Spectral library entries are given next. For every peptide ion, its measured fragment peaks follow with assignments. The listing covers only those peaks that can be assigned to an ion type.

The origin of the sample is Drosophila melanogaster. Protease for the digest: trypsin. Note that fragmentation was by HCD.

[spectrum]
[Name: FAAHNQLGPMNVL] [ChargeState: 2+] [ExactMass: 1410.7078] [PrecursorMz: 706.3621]
m/z (Th)  RelativeIntensity  Ion
101.072  11  immonium Q
104.054  16  immonium M
110.072  36  immonium H
120.082  100  immonium F
191.119  12  a2
201.106  18  b2-H2O
219.114  14  b2
231.171  25  y2
286.123  16  int. GPM
343.145  67  int. PMN
399.215  13  a4
400.166  41  int. GPMN
427.210  21  b4
442.212  17  int. PMNV
468.740  16  b9++
541.255  29  b5
573.306  11  y5
613.305  17  y6-NH3
652.288  12  b6-NH3
669.313  40  b6
754.403  20  a7
765.370  11  b7-NH3
782.398  80  b7
822.396  21  b8-NH3
839.420  93  b8
1067.513  19  b10
1181.559  35  b11
P(correct): 0.99